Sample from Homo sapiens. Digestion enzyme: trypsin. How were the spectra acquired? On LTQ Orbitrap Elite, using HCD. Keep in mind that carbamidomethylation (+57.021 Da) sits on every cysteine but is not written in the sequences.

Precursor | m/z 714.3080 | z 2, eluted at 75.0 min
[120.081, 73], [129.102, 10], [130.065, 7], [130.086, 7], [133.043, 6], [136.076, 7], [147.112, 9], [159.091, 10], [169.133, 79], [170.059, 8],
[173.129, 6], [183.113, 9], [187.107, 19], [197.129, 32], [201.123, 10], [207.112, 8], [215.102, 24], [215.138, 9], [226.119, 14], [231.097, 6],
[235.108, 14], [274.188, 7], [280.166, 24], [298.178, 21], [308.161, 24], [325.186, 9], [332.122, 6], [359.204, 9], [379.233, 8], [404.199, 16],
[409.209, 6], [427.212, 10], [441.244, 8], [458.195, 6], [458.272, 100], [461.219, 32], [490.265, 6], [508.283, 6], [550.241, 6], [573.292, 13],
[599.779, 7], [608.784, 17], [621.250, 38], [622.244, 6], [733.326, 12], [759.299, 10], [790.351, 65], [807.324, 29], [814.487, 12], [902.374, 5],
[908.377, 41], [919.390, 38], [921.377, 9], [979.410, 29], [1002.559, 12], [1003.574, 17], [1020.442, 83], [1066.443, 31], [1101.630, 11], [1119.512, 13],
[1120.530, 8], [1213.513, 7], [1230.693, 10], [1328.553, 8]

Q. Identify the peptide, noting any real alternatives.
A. VDFSATWCGPCK (prob. 99%)

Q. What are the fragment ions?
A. y1 = 147.112; y3 = 404.199; y4 = 461.219; y5 = 621.250; y6 = 807.324; y7 = 908.377; y8 = 979.410; y9 = 1066.443; y10 = 1213.513; y11 = 1328.553; b2 = 215.102; y1-H2O = 129.102; y1-NH3 = 130.086; a2 = 187.107; imm F = 120.081; imm C(cam) = 133.043; imm W = 159.091